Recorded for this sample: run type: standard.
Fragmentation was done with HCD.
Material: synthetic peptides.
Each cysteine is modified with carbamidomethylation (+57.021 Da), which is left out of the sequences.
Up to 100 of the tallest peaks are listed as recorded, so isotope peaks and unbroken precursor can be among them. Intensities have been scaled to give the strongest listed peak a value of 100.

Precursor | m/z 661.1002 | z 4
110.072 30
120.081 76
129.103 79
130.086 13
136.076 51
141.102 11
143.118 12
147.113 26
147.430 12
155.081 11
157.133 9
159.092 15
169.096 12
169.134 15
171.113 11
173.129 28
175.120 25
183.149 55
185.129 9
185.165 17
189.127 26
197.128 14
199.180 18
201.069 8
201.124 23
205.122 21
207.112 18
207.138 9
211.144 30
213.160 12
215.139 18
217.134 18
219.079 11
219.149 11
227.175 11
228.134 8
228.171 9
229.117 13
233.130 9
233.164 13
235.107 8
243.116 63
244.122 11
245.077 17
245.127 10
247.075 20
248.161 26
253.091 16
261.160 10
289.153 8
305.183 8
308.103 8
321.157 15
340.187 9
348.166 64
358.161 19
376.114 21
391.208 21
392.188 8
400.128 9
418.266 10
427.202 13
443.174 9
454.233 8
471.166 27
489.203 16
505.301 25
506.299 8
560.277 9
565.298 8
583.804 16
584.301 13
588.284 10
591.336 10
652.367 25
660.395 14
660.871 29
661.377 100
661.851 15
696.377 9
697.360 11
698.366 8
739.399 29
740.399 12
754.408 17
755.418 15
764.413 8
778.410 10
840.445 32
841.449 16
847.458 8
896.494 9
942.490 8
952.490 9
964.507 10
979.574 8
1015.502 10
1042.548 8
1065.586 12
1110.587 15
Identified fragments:
y1 +K 147.113
y2 +T 248.161
y4 +GI 418.266
y5 +S 505.301
y6 +F 652.367
y7 +S 739.399
y8 +T 840.445
b2 +MD 247.075
b3 +E 376.114
b4 +L 489.203
y1-H2O 129.103
y1-NH3 130.086
y4-NH3++ 201.124
a2 219.079
internal DEL 358.161
imm F 120.081
imm Y 136.076
y7 isotope 740.399
y8 isotope 841.449
Possible peptides: {"MDELVKPENKILDYLTSFSGITK": "near certain"}
Molecular formula: C119H193N27O38S
Mass error: -0.1 ppm
Explained intensity: 29%
Cleavages seen: 10 of 22
Neutral mass: 2640.372 Da
Stretches of unproven order: M1-D2, V5-L15, G20-I21